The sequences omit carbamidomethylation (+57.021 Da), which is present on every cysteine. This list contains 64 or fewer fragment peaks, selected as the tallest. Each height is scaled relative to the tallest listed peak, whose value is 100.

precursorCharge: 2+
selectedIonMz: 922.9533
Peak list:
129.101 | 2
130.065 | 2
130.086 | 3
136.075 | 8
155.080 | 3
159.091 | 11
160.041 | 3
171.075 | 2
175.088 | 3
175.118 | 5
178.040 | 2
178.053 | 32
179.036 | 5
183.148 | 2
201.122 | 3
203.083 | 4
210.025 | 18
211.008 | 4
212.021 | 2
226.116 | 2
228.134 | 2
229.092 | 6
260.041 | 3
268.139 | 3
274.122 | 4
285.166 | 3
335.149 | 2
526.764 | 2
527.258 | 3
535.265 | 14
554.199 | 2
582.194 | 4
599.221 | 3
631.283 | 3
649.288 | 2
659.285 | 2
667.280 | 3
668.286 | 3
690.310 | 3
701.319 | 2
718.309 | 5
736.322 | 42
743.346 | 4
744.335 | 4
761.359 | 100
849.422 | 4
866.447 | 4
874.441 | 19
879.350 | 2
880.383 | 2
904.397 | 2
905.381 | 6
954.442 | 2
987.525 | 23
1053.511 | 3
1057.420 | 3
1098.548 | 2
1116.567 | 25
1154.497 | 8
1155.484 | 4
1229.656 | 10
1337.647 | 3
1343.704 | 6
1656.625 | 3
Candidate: MAANNNLELIPESLCR
Assignment confidence: very strong, 99%
Lower-ranked matches: none close
Formula: C76H129N23O26S2
What each peak is: 175.088 (a(2)) | 175.118 (y(1)) | 201.122 (internal SL) | 203.083 (b(2)) | 228.134 (internal NL) | 229.092 (internal NN) | 274.122 (b(3)) | 335.149 (y(2)) | 535.265 (y(4)) | 599.221 (b(6)-NH3) | 743.346 (y(6)-H2O) | 744.335 (y(6)-NH3) | 761.359 (y(6)) | 874.441 (y(7)) | 954.442 (b(9)-NH3) | 987.525 (y(8)) | 1098.548 (y(9)-H2O) | 1116.567 (y(9)) | 1229.656 (y(10)) | 1343.704 (y(11))

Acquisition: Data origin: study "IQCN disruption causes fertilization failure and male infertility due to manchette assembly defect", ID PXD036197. Sample from Mus musculus. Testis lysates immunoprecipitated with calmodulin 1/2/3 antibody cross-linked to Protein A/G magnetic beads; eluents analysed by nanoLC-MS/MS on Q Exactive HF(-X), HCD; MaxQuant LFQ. Conditions of this sample: strain: C57BL/6J; material: testis; time: 8 weeks of age; extract: calmodulin immunoprecipitation eluate. Digestion protease: trypsin. The spectra were recorded on Q Exactive HF. Fragment peaks have been charge-reduced to 1+ wherever their charge could be determined.